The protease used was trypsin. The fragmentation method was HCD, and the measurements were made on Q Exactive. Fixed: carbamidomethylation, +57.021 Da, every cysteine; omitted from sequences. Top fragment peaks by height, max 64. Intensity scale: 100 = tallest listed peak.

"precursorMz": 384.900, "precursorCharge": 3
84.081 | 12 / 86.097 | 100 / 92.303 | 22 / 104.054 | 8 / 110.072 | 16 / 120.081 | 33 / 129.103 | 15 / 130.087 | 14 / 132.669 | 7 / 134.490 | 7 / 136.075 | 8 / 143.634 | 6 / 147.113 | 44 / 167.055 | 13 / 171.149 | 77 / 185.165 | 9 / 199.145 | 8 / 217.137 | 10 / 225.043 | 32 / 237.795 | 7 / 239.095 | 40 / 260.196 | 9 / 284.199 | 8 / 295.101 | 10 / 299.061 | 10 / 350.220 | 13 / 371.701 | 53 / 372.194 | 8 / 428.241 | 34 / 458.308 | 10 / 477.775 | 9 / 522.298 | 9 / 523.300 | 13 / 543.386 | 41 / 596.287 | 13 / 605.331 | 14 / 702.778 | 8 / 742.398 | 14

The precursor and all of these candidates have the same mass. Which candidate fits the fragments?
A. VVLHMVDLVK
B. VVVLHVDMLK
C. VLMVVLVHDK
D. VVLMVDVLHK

The peptide is VVVLHVDMLK (B).

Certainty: high
Interpreted peaks:
y1	147.113
y2	260.196
y5	605.331
y6	742.398
y6++	371.701
y7++	428.241
y8++	477.775
b2	199.145
y1-H2O	129.103
y1-NH3	130.087
a2	171.149
internal VLH	350.220
K-NH3 immonium	84.081
L/I immonium	86.097
M immonium	104.054
H immonium	110.072